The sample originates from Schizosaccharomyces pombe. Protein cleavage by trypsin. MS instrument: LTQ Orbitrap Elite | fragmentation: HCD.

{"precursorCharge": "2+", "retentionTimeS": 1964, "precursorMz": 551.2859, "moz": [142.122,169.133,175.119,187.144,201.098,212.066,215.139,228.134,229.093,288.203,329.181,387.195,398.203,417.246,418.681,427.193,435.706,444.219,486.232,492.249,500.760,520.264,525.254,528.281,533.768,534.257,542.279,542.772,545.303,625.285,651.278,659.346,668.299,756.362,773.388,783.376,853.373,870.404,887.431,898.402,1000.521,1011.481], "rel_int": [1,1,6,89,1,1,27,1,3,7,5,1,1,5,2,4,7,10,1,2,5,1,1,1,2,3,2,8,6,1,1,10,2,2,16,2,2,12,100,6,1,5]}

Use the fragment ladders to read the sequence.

Precursor m/z 551.2859 at 2+ works out to 1100.557 Da neutral mass.

y series | from C-terminus | start H2O + H+ (19.018):
y1 175.119: +156.101 = R
y2 288.203: +113.084 = L/I
y3 417.246: +129.043 = E
y4 545.303: +128.057 = Q
y5 659.346: +114.043 = N
y6 773.388: +114.042 = N
y7 887.431: +114.043 = N
y8 1000.521: +113.090 = L/I
From the last y ion to the whole peptide (MH+): 101.04 = T

Here is the b series, read from the N-terminus and starting from a proton (1.007):
b2 215.139: +214.132 = a gap that may be L/I + T (this step gives no order)
b3 329.181: +114.042 = N

The matched sequence, TINNNQELR, has a theoretical mass of 1100.557 Da. The ladders do not distinguish L from I.

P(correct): 99%
Assignments:
y1 175.119
y2 288.203
y3 417.246
y4 545.303
y5 659.346
y6 773.388
y6^2 387.195
y7 887.431
y7^2 444.219
y8 1000.521
y8^2 500.760
b2 215.139
b3 329.181
y4-NH3 528.281
y6-NH3 756.362
y7-NH3 870.404
y7-NH3^2 435.706
y8-NH3^2 492.249
b6-NH3 668.299
a2 187.144
precursor-H2O^2 542.279
precursor-NH3^2 542.772
internal NN-CO 201.098
internal IN 228.134
internal NN 229.093